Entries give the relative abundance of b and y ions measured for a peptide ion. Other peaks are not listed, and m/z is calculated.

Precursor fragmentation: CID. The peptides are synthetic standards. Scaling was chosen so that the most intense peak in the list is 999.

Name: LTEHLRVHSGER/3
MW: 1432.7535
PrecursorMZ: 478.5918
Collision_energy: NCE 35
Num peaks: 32
175.119 89 y_1
181.095 3 y_3 2+
215.139 91 b_2
224.611 2 y_4 2+
241.124 16 b_4 2+
293.141 33 y_5 2+
297.666 4 b_5 2+
304.162 7 y_2
342.675 20 y_6 2+
344.182 12 b_3
361.183 41 y_3
375.716 63 b_6 2+
420.725 265 y_7 2+
425.251 51 b_7 2+
448.215 242 y_4
477.267 2 y_8 2+
481.241 3 b_4
493.780 71 b_8 2+
537.296 80 b_9 2+
545.797 503 y_9 2+
565.807 19 b_10 2+
585.274 116 y_5
594.325 82 b_5
610.318 999 y_10 2+
630.328 176 b_11 2+
660.842 894 y_11 2+
684.342 72 y_6
750.426 16 b_6
840.443 1 y_7
849.494 25 b_7
953.528 5 y_8
986.553 2 b_8

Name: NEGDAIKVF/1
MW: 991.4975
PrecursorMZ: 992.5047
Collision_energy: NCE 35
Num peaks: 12
301.114 4 b_3
393.250 95 y_3
416.141 33 b_4
487.178 70 b_5
506.334 40 y_4
577.371 39 y_5
600.262 232 b_6
692.398 12 y_6
728.357 127 b_7
749.419 90 y_7
827.426 999 b_8
878.462 21 y_8

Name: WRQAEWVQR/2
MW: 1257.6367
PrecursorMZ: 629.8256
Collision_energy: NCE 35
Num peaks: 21
303.178 65 y_2
336.167 2 b_5 2+
343.188 262 b_2
359.188 1 y_5 2+
402.246 102 y_3
429.206 39 b_6 2+
458.735 8 y_7 2+
471.246 56 b_3
478.741 38 b_7 2+
536.786 99 y_8 2+
542.283 120 b_4
542.770 120 b_8 2+
588.325 999 y_4
671.326 885 b_5
717.368 158 y_5
788.405 353 y_6
857.405 229 b_6
916.464 759 y_7
956.474 399 b_7
1072.565 3 y_8
1084.532 456 b_8

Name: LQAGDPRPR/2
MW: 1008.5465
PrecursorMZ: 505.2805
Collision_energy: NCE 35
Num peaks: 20
175.119 6 y_1
242.150 152 b_2
263.166 241 y_4 2+
272.172 33 y_2
313.187 29 b_3
320.680 1 y_5 2+
349.191 1 y_6 2+
370.208 10 b_4
384.709 11 y_7 2+
428.273 2 y_3
448.738 9 y_8 2+
485.235 580 b_5
525.326 999 y_4
582.288 1 b_6
640.353 3 y_5
697.374 7 y_6
738.389 17 b_7
768.411 25 y_7
835.442 2 b_8
896.470 1 y_8